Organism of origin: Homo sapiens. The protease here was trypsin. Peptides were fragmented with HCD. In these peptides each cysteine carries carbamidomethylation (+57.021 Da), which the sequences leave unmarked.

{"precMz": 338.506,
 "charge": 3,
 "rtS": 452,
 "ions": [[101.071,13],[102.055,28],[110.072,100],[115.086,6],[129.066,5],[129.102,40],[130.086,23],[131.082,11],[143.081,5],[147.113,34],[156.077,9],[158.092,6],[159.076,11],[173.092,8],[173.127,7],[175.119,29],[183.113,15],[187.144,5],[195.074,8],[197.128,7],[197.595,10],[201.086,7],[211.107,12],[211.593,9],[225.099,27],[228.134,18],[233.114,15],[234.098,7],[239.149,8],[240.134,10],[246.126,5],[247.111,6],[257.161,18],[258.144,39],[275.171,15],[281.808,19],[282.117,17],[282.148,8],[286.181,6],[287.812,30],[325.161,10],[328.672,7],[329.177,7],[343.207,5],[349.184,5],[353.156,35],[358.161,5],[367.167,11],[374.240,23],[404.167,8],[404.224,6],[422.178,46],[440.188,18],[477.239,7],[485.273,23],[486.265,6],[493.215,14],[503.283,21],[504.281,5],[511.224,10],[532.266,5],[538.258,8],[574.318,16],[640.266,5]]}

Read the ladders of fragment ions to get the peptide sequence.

The precursor m/z of 338.506 at charge 3+ translates to a neutral mass of 1012.496 Da.

y series, read from the C-terminus, starting from water plus a proton (19.018):
y1 147.113: +128.095 = K
y2 275.171: +128.058 = Q
y3 374.240: +99.069 = V
y4 503.283: +129.043 = E
y5 574.318: +71.035 = A
Subtracting the last y ion from MH+: 439.19 = an open gap

b series, N-terminal end first, starting from the mass of a proton (1.007):
b2 225.099: +224.092 = tentatively H + S, order unknown
b3 282.117: +57.018 = G
b4 353.156: +71.039 = A
b5 440.188: +87.032 = S
b6 511.224: +71.036 = A
b7 640.266: +129.042 = E
Step from the last b ion to MH+ less water: 355.23 = an open gap

Putting the steps together: <gap 224.092>GASAEVQK. This is not a full sequence.

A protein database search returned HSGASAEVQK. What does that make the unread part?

HS accounts for the 224.092 gap (calc. 224.091).
Its calculated mass is 1012.494 Da, and the precursor gives 1012.496.

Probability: 99%
Peaks accounted for: H immonium at 110.07 | b5-H2O at 422.18 | y1-H2O at 129.10 | y2-NH3 at 258.14 | b4 at 353.16 | y1 at 147.11 | E immonium at 102.06 | b2 at 225.10 | y1-NH3 at 130.09 | y3 at 374.24 | y4-H2O at 485.27 | y4 at 503.28 | b5 at 440.19 | internal VQ at 228.13 | y2-H2O at 257.16 | b3 at 282.12 | y5 at 574.32 | y2 at 275.17 | b6-H2O at 493.22 | Q immonium at 101.07 | internal AS-CO at 131.08 | internal AS at 159.08 | a4 at 325.16 | b6 at 511.22 | b5-H2O^2 at 211.59 | internal AE-CO at 173.09 | internal AE at 201.09 | b6-H2O^2 at 247.11 | internal GA at 129.07 | b7 at 640.27